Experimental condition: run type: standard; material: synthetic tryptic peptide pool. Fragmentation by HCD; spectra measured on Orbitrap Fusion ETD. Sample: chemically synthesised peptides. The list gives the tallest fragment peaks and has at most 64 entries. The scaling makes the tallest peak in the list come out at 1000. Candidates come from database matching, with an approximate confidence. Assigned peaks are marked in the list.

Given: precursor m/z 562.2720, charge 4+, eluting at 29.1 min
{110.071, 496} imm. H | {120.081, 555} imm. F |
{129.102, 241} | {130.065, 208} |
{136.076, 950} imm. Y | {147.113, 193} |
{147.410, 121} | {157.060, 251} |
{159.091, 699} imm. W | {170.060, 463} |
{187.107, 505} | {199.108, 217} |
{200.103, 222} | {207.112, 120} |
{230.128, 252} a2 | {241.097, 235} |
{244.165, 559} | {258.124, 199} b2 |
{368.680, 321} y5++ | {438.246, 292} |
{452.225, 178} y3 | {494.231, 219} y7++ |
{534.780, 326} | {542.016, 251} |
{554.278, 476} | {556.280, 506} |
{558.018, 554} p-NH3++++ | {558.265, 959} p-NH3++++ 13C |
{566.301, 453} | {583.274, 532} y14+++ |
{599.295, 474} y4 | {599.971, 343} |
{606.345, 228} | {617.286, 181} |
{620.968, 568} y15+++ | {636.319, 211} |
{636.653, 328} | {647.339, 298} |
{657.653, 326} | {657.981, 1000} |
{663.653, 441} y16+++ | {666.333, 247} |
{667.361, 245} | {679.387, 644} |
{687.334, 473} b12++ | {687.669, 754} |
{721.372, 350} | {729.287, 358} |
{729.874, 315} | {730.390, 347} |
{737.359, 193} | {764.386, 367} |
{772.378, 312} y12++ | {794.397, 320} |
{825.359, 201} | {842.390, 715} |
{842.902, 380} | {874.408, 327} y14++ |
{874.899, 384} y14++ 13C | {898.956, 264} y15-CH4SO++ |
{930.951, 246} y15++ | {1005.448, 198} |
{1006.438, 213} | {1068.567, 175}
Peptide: WAQLGM[Oxidation]ALTRDNHHFYNR
Assignment confidence: high, 99%
Theoretical neutral mass: 2245.0599 Da
Matched intensity: 39%
Bonds covered: 9 of 17
Cleavage: one end was not made by the enzyme